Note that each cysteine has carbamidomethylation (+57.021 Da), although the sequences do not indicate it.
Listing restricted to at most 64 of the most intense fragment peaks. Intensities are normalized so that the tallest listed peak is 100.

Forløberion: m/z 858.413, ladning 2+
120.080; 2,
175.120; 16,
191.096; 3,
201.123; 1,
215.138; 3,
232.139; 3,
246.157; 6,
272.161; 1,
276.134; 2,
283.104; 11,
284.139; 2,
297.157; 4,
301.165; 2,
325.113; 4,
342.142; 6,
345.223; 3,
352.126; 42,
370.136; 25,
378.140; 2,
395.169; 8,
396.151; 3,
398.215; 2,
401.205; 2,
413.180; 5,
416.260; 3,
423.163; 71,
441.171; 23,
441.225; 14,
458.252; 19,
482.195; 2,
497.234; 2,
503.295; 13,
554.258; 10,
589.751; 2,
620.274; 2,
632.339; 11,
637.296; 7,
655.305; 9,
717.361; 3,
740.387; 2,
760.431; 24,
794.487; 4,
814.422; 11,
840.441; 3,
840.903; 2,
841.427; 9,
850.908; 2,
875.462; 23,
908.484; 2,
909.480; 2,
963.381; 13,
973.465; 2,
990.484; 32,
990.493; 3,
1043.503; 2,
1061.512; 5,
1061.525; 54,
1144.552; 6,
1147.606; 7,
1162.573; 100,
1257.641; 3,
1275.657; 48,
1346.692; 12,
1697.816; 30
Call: (pyro)-QGNSALTADDKESAVAR [99%]
Mods: cyclisation to pyroglutamate on the N-terminus
Chemical formula: C69H114N22O29
Matched intensity: 77%
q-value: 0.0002
Protein: Cysteine--tRNA ligase (cysS, A0ABY3Z0T8)
Residues: 364-380
Measured neutral mass: 1714.811 Da
Ions assigned:
m/z 175.120: y(1)
m/z 246.157: y(2)
m/z 345.223: y(3)
m/z 416.260: y(4)
m/z 503.295: y(5)
m/z 632.339: y(6)
m/z 760.431: y(7)
m/z 875.462: y(8)
m/z 990.484: y(9)
m/z 1061.525: y(10)
m/z 1162.573: y(11)
m/z 1275.657: y(12)
m/z 1346.692: y(13)
m/z 717.361: y(14)++
m/z 283.104: b(3)
m/z 370.136: b(4)
m/z 441.171: b(5)
m/z 554.258: b(6)
m/z 655.305: b(7)
m/z 973.465: y(9)-NH3
m/z 1043.503: y(10)-H2O
m/z 1144.552: y(11)-H2O
m/z 1257.641: y(12)-H2O
m/z 352.126: b(4)-H2O
m/z 423.163: b(5)-H2O
m/z 637.296: b(7)-H2O
m/z 342.142: a(4)
m/z 413.180: a(5)
m/z 215.138: LT internal
m/z 272.161: SAL internal
m/z 401.205: LTAD internal

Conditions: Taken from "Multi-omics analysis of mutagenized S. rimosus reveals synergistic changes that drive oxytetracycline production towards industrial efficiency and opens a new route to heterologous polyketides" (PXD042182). The sample material stems from Streptomyces rimosus subsp. rimosus. Conditions of this sample: material: cells. Digest: trypsin. Instrument of acquisition: Q Exactive HF. These are deconvoluted peaks, so an ion of higher charge, the precursor included, can appear at its 1+ m/z.